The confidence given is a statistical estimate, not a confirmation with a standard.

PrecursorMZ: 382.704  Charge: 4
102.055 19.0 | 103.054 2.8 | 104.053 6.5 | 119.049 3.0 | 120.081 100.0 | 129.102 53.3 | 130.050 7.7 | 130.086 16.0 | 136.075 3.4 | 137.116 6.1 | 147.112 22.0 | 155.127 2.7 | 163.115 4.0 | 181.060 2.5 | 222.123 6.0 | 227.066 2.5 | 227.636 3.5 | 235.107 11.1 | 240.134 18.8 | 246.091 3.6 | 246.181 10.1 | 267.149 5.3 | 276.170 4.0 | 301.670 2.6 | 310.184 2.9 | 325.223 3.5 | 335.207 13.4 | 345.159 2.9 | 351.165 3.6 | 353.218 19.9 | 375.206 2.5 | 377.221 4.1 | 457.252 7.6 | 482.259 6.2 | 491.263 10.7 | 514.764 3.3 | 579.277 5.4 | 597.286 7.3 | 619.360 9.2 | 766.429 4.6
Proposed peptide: EKLEDFFKNMVK
Estimated confidence: very strong, 99%
Molecular formula: C70H110N16O20S; Explained intensity: 80%; Precursor neutral mass: 1526.787 Da
Matched peaks: 147.112 (y1+ +K) | 246.181 (y2+ +V) | 377.221 (y3+ +M) | 491.263 (y4+ +N) | 619.360 (y5+ +K) | 310.184 (y5++) | 766.429 (y6+ +F) | 457.252 (y7++ +F) | 514.764 (y8++ +D) | 129.102 (y1-H2O+) | 130.086 (y1-NH3+) | 301.670 (y5-NH3++) | 375.206 (y6-NH3++) | 240.134 (b2-H2O+) | 353.218 (b3-H2O+) | 482.259 (b4-H2O+) | 597.286 (b5-H2O+) | 102.055 (a1+) | 246.091 (internal NM) | 276.170 (internal FK) | 345.159 (internal NMV) | 104.053 (immonium M) | 120.081 (immonium F)

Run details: Taxon: Homo sapiens. The digestion used trypsin. For these spectra the fragmentation method was HCD.